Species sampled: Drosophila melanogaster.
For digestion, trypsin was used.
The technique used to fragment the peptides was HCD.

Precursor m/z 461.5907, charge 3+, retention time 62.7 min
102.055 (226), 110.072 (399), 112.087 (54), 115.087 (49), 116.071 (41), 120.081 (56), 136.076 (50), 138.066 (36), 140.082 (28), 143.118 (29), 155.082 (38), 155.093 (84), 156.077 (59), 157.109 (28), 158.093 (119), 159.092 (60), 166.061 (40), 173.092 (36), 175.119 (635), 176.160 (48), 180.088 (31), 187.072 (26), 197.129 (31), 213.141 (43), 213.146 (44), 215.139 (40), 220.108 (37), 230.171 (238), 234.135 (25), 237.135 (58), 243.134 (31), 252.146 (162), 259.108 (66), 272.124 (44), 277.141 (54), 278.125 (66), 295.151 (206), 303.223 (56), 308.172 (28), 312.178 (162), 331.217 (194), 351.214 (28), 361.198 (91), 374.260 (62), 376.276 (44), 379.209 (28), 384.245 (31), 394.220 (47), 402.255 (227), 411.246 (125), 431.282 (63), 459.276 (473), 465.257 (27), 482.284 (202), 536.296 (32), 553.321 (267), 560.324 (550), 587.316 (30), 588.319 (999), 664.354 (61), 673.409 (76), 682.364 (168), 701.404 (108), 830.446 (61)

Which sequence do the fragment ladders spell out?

Precursor m/z = 461.5907, charge = 3+, neutral mass = 1381.750 Da.

The y series is read from the C-terminus and starts from water plus a proton (19.018):
y1 175.119: +156.101 = R
y2 312.178: +137.059 = H
y3 411.246: +99.068 = V
y4 482.284: +71.038 = A
y5 553.321: +71.037 = A
y6 682.364: +129.043 = E
MH+ exceeds the last y ion by 700.39, corresponding to a stretch of undetermined residues

The b series goes from the N-terminus, and its starting value is a proton (1.007):
b1 331.217: +330.210 = T with the terminal +229.16
b2 402.255: +71.038 = A
b3 459.276: +57.021 = G
b4 588.319: +129.043 = E
b5 701.404: +113.085 = L/I
b6 830.446: +129.042 = E

Match: (tmt)-TAGEIEAAVHR, calculated mass 1381.752 Da. Note that the steps do not separate L from I.

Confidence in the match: 0.99
Interpreted peaks:
175.119,y1 +R
312.178,y2 +H
411.246,y3 +V
482.284,y4 +A
553.321,y5 +A
682.364,y6 +E
331.217,b1 +(tmt)-T
402.255,b2 +A
459.276,b3 +G
588.319,b4 +E
701.404,b5 +I
830.446,b6 +E
157.109,y1-H2O
158.093,y1-NH3
295.151,y2-NH3
394.220,y3-NH3
465.257,y4-NH3
536.296,y5-NH3
664.354,y6-H2O
384.245,b2-H2O
303.223,a1
374.260,a2
431.282,a3
560.324,a4
673.409,a5
187.072,int(GE)
215.139,int(EI-CO)
237.135,int(VH)
243.134,int(EI)
272.124,int(EAA)
308.172,int(AVH)
379.209,int(AAVH)
102.055,immonium E
110.072,immonium H
112.087,immonium R-NH3
230.171,cleaved tag